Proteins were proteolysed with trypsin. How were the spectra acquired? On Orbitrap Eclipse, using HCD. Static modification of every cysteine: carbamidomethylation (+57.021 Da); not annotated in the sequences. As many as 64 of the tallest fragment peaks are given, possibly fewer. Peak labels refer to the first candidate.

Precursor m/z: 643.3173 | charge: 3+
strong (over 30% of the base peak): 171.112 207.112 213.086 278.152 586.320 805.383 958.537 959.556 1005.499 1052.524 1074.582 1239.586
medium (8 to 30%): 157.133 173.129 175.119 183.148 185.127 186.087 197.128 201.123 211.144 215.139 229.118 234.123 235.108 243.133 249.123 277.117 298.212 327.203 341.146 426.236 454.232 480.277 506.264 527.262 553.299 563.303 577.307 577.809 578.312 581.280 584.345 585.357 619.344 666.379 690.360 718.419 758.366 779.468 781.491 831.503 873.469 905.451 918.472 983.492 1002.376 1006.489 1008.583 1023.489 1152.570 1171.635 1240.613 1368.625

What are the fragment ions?
171.112 b2
201.123 y2-NH3
243.133 y4-NH3++
690.360 y6
758.366 y13++
805.383 y7
905.451 b8-H2O
918.472 y8
1005.499 y9
1152.570 y10
1239.586 y11
1368.625 y12

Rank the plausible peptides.
  VAIEFESFSLDSTFHAK: 99%
Another precursor seems to contribute: IPDQLVILDMK (2+), giving b2 211.144, y2 278.152, b4 454.232, y4 506.264, y5 619.344, b6 666.379, y6 718.419, b7 779.468, y7 831.503, y8 959.556, y9 1074.582, y10 1171.635